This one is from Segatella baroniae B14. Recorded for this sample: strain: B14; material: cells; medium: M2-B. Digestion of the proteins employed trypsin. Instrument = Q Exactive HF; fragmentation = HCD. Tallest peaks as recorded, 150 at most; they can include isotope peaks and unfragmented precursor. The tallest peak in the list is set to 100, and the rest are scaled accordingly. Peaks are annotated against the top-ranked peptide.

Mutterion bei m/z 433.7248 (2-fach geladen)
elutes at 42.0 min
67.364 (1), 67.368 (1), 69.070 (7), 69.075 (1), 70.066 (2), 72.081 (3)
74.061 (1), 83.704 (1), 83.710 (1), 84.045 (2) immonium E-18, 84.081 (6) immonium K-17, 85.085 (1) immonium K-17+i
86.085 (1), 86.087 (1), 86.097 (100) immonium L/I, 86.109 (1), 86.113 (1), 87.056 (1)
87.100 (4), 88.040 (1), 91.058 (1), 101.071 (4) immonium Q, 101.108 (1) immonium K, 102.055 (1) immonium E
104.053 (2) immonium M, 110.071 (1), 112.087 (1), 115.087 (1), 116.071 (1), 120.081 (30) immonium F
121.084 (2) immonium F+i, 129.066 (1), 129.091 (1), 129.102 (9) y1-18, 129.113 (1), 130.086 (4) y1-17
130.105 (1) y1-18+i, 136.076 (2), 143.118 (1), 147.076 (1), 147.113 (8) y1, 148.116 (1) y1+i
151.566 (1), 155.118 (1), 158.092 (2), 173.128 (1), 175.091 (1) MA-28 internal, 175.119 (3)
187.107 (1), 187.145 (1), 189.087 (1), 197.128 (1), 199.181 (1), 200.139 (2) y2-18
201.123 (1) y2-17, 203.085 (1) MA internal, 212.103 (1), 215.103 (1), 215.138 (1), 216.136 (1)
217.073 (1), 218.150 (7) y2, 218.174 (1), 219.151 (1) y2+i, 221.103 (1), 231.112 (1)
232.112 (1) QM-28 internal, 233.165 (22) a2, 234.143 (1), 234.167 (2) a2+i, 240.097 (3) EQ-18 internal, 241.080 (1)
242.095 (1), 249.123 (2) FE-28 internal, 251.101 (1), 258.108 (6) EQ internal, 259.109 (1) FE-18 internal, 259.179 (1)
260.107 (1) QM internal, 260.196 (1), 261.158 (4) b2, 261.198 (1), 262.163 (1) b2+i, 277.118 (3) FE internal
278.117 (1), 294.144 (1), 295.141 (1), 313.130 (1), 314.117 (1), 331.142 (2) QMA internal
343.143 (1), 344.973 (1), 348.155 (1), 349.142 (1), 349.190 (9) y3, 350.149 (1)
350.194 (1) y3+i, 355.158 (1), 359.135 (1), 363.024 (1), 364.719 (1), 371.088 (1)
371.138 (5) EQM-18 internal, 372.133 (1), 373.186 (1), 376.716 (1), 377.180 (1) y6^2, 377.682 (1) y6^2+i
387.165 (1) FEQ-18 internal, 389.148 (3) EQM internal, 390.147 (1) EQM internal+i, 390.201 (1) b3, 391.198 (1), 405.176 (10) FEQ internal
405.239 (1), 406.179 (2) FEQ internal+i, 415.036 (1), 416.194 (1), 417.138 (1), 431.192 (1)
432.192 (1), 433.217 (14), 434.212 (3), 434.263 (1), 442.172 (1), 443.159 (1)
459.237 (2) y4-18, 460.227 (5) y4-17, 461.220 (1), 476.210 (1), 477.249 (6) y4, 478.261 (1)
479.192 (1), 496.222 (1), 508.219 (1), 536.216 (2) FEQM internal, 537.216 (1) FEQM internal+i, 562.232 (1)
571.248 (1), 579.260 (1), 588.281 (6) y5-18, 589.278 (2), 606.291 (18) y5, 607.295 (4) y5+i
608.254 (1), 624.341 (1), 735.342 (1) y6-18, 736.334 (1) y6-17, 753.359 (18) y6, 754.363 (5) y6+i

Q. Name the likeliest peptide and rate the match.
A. IFEQMAK (very high)